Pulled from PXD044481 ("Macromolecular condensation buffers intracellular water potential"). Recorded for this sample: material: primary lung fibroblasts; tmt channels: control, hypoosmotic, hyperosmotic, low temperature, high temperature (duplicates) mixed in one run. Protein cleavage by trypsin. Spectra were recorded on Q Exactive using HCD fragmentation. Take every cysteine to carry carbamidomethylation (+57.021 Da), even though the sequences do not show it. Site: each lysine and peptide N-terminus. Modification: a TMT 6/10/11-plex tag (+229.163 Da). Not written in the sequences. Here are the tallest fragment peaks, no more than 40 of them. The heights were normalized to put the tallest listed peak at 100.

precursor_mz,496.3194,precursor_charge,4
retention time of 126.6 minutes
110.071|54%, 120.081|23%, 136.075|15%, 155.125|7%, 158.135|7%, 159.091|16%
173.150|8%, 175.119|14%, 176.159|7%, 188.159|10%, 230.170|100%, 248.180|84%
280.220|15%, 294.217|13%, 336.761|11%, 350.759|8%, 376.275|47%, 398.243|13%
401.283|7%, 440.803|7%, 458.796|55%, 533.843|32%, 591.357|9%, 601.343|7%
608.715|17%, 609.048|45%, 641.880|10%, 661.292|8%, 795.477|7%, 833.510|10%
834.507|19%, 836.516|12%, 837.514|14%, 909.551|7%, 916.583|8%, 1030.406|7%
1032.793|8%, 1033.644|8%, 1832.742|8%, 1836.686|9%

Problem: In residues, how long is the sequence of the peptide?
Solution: 8 residues in total.

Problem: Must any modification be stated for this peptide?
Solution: No, there is none to report.

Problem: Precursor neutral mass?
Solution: 1981.248 Da; that is (m/z − 1.00728) times 4.

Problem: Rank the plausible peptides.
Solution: KLTDWFKK (secure)

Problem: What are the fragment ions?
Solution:
* 120.08 = Imm-F
* 159.09 = Imm-W
* 230.17 = intact tag
* 294.22 = b(1)²⁺
* 350.76 = b(2)²⁺
* 376.28 = y(1)
* 401.28 = b(3)²⁺
* 440.80 = y(3)²⁺
* 458.80 = b(4)²⁺
* 533.84 = y(4)²⁺
* 591.36 = y(5)²⁺
* 641.88 = y(6)²⁺
* 795.48 = b(7)-NH3²⁺
* 916.58 = b(4)

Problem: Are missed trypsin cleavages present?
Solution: Yes; the enzyme missed 2, after K1 and K7.

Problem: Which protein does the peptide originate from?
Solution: Stalled ribosome sensor GCN1 (Gcn1, E9PVA8), residues 424 to 431.

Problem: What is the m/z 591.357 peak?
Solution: m/z 591.357: y(5)²⁺, the last 5 residues (DWFKK), charge 2+.